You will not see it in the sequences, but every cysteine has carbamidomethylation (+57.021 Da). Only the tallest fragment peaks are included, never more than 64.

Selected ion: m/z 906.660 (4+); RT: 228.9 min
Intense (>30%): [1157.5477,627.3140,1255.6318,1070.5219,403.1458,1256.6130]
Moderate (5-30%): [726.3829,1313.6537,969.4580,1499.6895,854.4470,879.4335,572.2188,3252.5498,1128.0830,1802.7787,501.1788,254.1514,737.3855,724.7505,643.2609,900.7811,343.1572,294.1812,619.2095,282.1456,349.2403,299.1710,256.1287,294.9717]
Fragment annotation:
y2 294.18
y5 627.31
y6 726.38
y7 854.45
y8 969.46
y9 1070.52
y10 1157.55
y11 1256.61
y12 1313.65
y14 1499.69
b4 403.15
b6 619.21
internal-QGL 299.17
Rank 1: TDADSESDNSDNNTIFVQGLGEGVSTDQVGEFFK selected as M+1
Reliability: 0.80
Also possible: none of these (prob. 0.20)

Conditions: The biological material was derived from Homo sapiens. Conditions of this sample: material: colon mucosa biopsy (sigmoid); clinical group: healthy control; method: nanoLC C18, Q Exactive Plus, positive DDA, label-free. Proteins were subjected to digestion with trypsin. Fragmentation | HCD.